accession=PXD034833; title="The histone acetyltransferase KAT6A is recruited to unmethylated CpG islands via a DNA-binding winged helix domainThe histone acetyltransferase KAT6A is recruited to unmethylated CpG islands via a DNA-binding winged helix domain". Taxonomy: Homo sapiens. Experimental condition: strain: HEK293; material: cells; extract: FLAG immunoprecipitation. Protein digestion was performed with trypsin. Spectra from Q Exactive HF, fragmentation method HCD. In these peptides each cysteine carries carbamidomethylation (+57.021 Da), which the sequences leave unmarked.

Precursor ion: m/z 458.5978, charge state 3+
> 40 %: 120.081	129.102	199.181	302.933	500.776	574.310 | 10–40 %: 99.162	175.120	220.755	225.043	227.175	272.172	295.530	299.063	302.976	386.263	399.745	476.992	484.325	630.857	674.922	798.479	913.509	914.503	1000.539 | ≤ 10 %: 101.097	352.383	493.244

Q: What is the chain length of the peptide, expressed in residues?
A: Peptide length = 12 residues.

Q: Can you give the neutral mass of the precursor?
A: Take the m/z, subtract 1.00728, multiply what remains by 3, and you get 1372.772 Da.

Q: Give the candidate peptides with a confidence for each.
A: LLFSDGEKVIPR
Confidence in the match: 0.99

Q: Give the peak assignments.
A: y1 175.120, y2 272.172, y4 484.325, y7 798.479, y7^2+ 399.745, y8 913.509, y9 1000.539, y9^2+ 500.776, y10^2+ 574.310, y11^2+ 630.857, b2 227.175, a2 199.181, Imm-F 120.081

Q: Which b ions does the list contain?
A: b2.

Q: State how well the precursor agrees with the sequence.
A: Error in ppm: +0.1 (calculated m/z 458.5978).

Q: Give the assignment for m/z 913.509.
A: The peak at m/z 913.509 is assigned to y8, which represents the last 8 residues (DGEKVIPR), charge 1+.

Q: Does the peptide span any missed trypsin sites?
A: 1 missed, following K8.